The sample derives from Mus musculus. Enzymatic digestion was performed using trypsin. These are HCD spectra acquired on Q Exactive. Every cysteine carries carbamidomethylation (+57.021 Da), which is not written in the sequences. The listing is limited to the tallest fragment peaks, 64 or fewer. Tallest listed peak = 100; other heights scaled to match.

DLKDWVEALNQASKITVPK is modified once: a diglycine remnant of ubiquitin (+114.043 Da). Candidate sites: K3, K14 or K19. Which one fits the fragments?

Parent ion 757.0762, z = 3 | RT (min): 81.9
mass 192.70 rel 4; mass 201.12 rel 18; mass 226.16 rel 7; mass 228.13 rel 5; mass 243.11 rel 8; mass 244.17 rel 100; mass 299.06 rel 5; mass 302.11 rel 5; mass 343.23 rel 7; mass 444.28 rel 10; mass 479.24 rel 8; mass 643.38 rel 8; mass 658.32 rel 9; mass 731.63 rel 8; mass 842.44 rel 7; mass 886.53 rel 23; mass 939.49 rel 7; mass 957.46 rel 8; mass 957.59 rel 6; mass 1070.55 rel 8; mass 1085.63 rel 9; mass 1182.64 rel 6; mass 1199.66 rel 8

The evidence from y2+ at 244.17, y3+ at 343.23 and y4+ at 444.28 fits K14 and not K19. b5+ at 658.32, y7+ at 886.53 and b9+ at 1070.55: consistent with K14, not with K3. The residue carrying it is K14: DLKDWVEALNQASK[GG]ITVPK.

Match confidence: 99%
Annotated peaks:
y2+ 244.17
y3+ 343.23
y4+ 444.28
y7+ 886.53
y9+ 1085.63
y10+ 1199.66
b5+ 658.32
b8+ 957.46
b8++ 479.24
b9+ 1070.55
y2-H2O+ 226.16
y10-NH3+ 1182.64
a2+ 201.12
LN internal 228.13
NQ internal 243.11
DW internal 302.11